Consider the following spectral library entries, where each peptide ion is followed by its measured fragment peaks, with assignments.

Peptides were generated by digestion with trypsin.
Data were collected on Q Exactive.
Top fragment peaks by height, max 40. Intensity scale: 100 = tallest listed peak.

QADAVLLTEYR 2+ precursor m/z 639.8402
- <mz>147.112</mz><i>19</i>
- <mz>155.081</mz><i>5</i>
- <mz>173.128</mz><i>11</i>
- <mz>175.118</mz><i>49</i> [y(1)]
- <mz>185.164</mz><i>22</i> [VL-CO internal]
- <mz>187.107</mz><i>17</i>
- <mz>197.128</mz><i>5</i> [LT-H2O internal]
- <mz>199.179</mz><i>14</i>
- <mz>201.123</mz><i>13</i>
- <mz>213.159</mz><i>5</i> [VL internal]
- <mz>215.138</mz><i>5</i> [LT internal]
- <mz>235.143</mz><i>31</i>
- <mz>263.138</mz><i>18</i>
- <mz>272.171</mz><i>12</i>
- <mz>298.103</mz><i>13</i> [b(3)-NH3]
- <mz>338.181</mz><i>29</i> [y(2)]
- <mz>341.143</mz><i>5</i>
- <mz>368.154</mz><i>16</i> [b(4)-H2O]
- <mz>369.139</mz><i>36</i> [b(4)-NH3]
- <mz>467.222</mz><i>12</i> [y(3)]
- <mz>468.205</mz><i>11</i> [b(5)-NH3]
- <mz>526.805</mz><i>27</i>
- <mz>568.270</mz><i>28</i> [y(4)]
- <mz>630.828</mz><i>36</i> [p-H2O^2]
- <mz>681.354</mz><i>46</i> [y(5)]
- <mz>767.344</mz><i>28</i>
- <mz>773.412</mz><i>12</i>
- <mz>794.438</mz><i>100</i> [y(6)]
- <mz>893.500</mz><i>11</i> [y(7)]
- <mz>903.453</mz><i>5</i>
- <mz>988.568</mz><i>6</i>
- <mz>1015.533</mz><i>5</i>
- <mz>1079.568</mz><i>34</i> [y(9)]
Confidence: 0.99

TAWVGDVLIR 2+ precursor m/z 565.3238
- <mz>145.097</mz><i>13</i> [a(2)]
- <mz>159.091</mz><i>78</i> [W immonium]
- <mz>173.091</mz><i>8</i> [b(2)]
- <mz>175.118</mz><i>39</i> [y(1)]
- <mz>185.164</mz><i>39</i> [VL-CO internal]
- <mz>187.143</mz><i>29</i>
- <mz>197.128</mz><i>3</i>
- <mz>201.122</mz><i>13</i>
- <mz>213.159</mz><i>8</i> [VL internal]
- <mz>215.138</mz><i>25</i>
- <mz>258.159</mz><i>21</i>
- <mz>359.169</mz><i>15</i> [b(3)]
- <mz>447.218</mz><i>7</i>
- <mz>500.353</mz><i>31</i> [y(4)]
- <mz>508.589</mz><i>10</i>
- <mz>518.256</mz><i>9</i>
- <mz>574.307</mz><i>10</i>
- <mz>631.337</mz><i>8</i>
- <mz>672.401</mz><i>100</i> [y(6)]
- <mz>713.853</mz><i>22</i>
- <mz>771.468</mz><i>81</i> [y(7)]
- <mz>834.456</mz><i>8</i>
- <mz>915.499</mz><i>15</i>
- <mz>917.528</mz><i>8</i>
- <mz>957.545</mz><i>27</i> [y(8)]
Confidence: 0.98

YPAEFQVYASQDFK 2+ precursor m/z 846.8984
- <mz>147.112</mz><i>33</i> [y(1)]
- <mz>169.096</mz><i>37</i> [PA internal]
- <mz>175.118</mz><i>62</i>
- <mz>233.127</mz><i>57</i> [a(2)]
- <mz>261.121</mz><i>61</i> [b(2)]
- <mz>272.170</mz><i>22</i>
- <mz>286.152</mz><i>41</i>
- <mz>294.179</mz><i>80</i> [y(2)]
- <mz>298.138</mz><i>75</i> [PAE internal]
- <mz>329.142</mz><i>9</i>
- <mz>332.159</mz><i>22</i> [b(3)]
- <mz>445.206</mz><i>22</i> [PAEF internal]
- <mz>461.200</mz><i>38</i> [b(4)]
- <mz>624.294</mz><i>28</i> [y(5)]
- <mz>695.330</mz><i>27</i> [y(6)]
- <mz>765.865</mz><i>49</i>
- <mz>858.391</mz><i>100</i> [y(7)]
- <mz>957.458</mz><i>59</i> [y(8)]
- <mz>1086.521</mz><i>11</i>
- <mz>1090.513</mz><i>68</i>
- <mz>1232.589</mz><i>61</i> [y(10)]
- <mz>1253.584</mz><i>67</i>
- <mz>1362.633</mz><i>9</i>
- <mz>1432.674</mz><i>37</i> [y(12)]
Confidence: 0.99